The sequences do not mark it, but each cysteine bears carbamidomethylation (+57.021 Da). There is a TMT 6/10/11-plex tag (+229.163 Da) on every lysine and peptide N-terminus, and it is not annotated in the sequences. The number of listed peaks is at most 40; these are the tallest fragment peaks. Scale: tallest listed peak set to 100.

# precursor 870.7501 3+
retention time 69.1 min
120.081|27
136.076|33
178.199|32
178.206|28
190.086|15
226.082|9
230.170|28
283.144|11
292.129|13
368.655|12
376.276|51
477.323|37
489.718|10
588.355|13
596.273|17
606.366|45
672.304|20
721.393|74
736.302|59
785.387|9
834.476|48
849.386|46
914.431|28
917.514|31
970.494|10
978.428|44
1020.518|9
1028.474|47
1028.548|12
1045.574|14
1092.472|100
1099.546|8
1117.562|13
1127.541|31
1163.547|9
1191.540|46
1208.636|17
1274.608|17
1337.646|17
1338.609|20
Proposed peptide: DM(ox)EDLENVFYQM(ox)IDETK - very strong, 99%
PTMs: oxidation on M2 and oxidation on M12; Error: +0.1 ppm; Cleavages seen: 11 of 16; Stretches of unproven order: D1-D4, Y10-M12
Matched peaks:
| m/z | ion |
|---|---|
| 1092.472 | b7 |
| 721.393 | y4 |
| 736.302 | b4 |
| 376.276 | y1 |
| 834.476 | y5 |
| 1028.474 | b7-CH4SO |
| 849.386 | b5 |
| 1191.540 | b8 |
| 606.366 | y3 |
| 978.428 | b6 |
| 477.323 | y2 |
| 136.076 | imm Y |
| 917.514 | y6-CH4SO |
| 1127.541 | b8-CH4SO |
| 230.170 | cleaved tag |
| 914.431 | b6-CH4SO |
| 120.081 | imm F |
| 672.304 | b4-CH4SO |
| 1338.609 | b9 |
| 1208.636 | y8-CH4SO |
| 1274.608 | b9-CH4SO |
| 1045.574 | y7-CH4SO |
| 588.355 | y3-H2O |
| 292.129 | internal YQ |
| 785.387 | b5-CH4SO |
| 1163.547 | a8 |

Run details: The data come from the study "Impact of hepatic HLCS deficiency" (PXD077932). The sample derives from Mus musculus. The sample: run type: fraction series; material: liver; genotype: Hlcs floxed; time: 24 h fasted; tmt mix: eGFP-injected control and iCre-injected Hlcs liver knockout; fraction: 20. Digested with trypsin. Fragmentation: HCD; instrument: Orbitrap Fusion Lumos.